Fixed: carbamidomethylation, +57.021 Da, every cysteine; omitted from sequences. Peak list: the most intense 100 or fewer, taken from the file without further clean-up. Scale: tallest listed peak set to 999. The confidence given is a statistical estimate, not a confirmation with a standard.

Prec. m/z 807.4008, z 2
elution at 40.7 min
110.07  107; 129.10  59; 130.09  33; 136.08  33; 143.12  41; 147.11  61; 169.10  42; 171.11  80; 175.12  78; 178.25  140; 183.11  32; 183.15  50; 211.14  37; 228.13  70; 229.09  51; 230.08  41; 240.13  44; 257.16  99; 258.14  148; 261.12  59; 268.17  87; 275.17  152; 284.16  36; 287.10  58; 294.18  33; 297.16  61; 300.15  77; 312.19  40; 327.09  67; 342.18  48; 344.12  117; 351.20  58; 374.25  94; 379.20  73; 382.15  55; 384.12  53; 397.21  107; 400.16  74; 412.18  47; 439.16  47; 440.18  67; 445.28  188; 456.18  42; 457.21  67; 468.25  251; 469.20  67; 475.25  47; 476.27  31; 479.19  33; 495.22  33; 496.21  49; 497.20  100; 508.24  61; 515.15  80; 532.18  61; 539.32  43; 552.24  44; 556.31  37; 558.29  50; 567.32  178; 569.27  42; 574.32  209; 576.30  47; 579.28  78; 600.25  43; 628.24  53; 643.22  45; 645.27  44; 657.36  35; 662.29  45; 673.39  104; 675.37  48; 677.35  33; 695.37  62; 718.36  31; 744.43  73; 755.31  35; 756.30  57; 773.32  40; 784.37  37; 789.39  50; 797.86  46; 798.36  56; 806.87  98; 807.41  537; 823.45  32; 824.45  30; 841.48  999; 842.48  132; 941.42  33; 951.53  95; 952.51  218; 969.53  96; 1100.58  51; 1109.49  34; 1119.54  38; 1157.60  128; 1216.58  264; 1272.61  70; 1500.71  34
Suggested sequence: IGGNDGMQPAVEAVQK
Estimated probability: 99%
Mods: none
Molecular formula: C67H112N20O24S
Precursor error: -0.5 ppm
Bond coverage: 14 of 15
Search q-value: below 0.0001
From protein: Monosaccharide ABC transporter substrate-binding protein, CUT2 family (Moth_0699, Q2RKM1)
Protein's organism: Moorella thermoacetica
Stretches of unproven order: A13-V14
Fragment assignments: y1-H2O (129.10), y1-NH3 (130.09), a2 (143.12), y1 (147.11), int. PA (169.10), b2 (171.11), b3 (228.13), int. GGN (229.09), int. ND (230.08), y2-H2O (257.16), y2-NH3 (258.14), int. PAV (268.17), y2 (275.17), int. GND (287.10), int. QPA (297.16), int. AVE (300.15), b4 (342.18), int. GGND (344.12), int. PAVE (397.21), b5-NH3 (440.18), y4 (445.28), b5 (457.21), int. PAVEA (468.25), y9-H2O²⁺ (476.27), b6-H2O (496.21), b6-NH3 (497.20), y5-H2O (556.31), int. PAVEAV (567.32), y5 (574.32), b7-NH3 (628.24), b7 (645.27), y6 (673.39), y7 (744.43), b8-H2O (755.31), b8-NH3 (756.30), b8 (773.32), y8 (841.48), y8 13C (842.48), b10 (941.42), y9-H2O (951.53), y9-NH3 (952.51), y9 (969.53), y10 (1100.58), y11 (1157.60), y15 (1500.71)

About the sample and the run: The biological material was derived from Moorella thermoacetica ATCC 39073. The protease used was trypsin. Spectra from Orbitrap Fusion Lumos, fragmentation method HCD.